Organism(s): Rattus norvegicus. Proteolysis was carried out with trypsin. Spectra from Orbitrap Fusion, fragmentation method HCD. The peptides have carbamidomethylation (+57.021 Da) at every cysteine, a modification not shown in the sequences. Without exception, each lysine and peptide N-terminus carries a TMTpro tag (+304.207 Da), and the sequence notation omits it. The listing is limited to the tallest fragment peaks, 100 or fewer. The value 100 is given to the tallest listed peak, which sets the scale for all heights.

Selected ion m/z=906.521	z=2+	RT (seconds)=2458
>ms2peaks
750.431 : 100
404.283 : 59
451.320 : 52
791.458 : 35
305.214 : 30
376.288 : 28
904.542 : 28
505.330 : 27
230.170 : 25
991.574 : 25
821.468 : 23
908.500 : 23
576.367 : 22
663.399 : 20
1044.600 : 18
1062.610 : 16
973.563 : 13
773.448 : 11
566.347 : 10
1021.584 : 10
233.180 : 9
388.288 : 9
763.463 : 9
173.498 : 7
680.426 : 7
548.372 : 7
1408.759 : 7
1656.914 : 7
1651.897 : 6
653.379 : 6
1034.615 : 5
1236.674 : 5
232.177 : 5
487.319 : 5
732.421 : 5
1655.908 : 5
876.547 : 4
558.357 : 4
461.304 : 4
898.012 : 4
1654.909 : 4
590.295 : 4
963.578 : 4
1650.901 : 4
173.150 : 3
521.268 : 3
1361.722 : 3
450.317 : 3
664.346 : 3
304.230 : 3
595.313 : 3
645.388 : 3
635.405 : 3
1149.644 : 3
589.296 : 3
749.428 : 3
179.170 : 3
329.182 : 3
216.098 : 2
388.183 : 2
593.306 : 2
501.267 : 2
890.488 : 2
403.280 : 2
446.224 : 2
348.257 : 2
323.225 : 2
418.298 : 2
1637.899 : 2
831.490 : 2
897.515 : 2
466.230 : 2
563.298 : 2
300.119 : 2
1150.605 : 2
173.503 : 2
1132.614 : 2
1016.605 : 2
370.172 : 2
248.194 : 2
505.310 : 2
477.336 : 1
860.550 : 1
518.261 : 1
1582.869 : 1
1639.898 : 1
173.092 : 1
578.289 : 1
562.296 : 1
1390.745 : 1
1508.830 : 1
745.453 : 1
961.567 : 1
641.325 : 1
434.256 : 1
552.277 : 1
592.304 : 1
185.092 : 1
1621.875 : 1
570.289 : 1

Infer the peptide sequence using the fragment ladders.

A neutral mass of 1811.027 Da follows from the precursor at m/z 906.521 with charge 2+.

y ions: C-terminus first, starting mass water plus a proton (19.018):
y1 451.320: +432.302 = K(+304.21)
y2 566.347: +115.027 = D
y3 653.379: +87.032 = S
y4 750.431: +97.052 = P
y5 821.468: +71.037 = A
y6 908.500: +87.032 = S
y7 1021.584: +113.084 = L/I
y8 1149.644: +128.060 = Q
y9 1236.674: +87.030 = S
y11 1408.759: +172.085 = possibly A + T (order not shown)
Last y -> MH+ (whole peptide): 403.28 = V with the terminal +304.21

From a start of one proton (1.007), the b ions read from the N-terminal end:
b1 404.283: +403.276 = V with the terminal +304.21
b2 505.330: +101.047 = T
b3 576.367: +71.037 = A
b4 663.399: +87.032 = S
b5 791.458: +128.059 = Q
b6 904.542: +113.084 = L/I
b7 991.574: +87.032 = S
b8 1062.610: +71.036 = A
b 1361.722: +299.112 = a gap, left open
From the final b ion to the full peptide (MH+, water subtracted): 432.30 = K(+304.21)

The peptide comes out as VTASQLSAPSDK, calculated mass 1811.029 Da. The masses do not tell L from I, so that choice is not read from the ladders.

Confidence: 99%
What each peak is: 750.431 -> y4; 404.283 -> b1; 451.320 -> y1; 791.458 -> b5; 305.214 -> tag ion; 376.288 -> a1; 904.542 -> b6; 505.330 -> b2; 991.574 -> b7; 821.468 -> y5; 908.500 -> y6; 576.367 -> b3; 663.399 -> b4; 1044.600 -> b8-H2O; 1062.610 -> b8; 973.563 -> b7-H2O; 773.448 -> b5-H2O; 566.347 -> y2; 1021.584 -> y7; 763.463 -> a5; 548.372 -> a3; 1408.759 -> y11; 653.379 -> y3; 1034.615 -> a8; 1236.674 -> y9; 487.319 -> b2-H2O; 732.421 -> y4-H2O; 876.547 -> a6; 558.357 -> b3-H2O; 898.012 -> prec-NH3²⁺; 963.578 -> a7; 1361.722 -> b11; 645.388 -> b4-H2O; 635.405 -> a4; 1149.644 -> y8; 329.182 -> internal SQL; 216.098 -> internal SQ; 388.183 -> internal TASQ; 890.488 -> y6-H2O; 897.515 -> prec-H2O²⁺; 300.119 -> internal PSD; 1132.614 -> y8-NH3; 477.336 -> a2; 173.092 -> internal TA; 1390.745 -> y11-H2O; 185.092 -> internal PS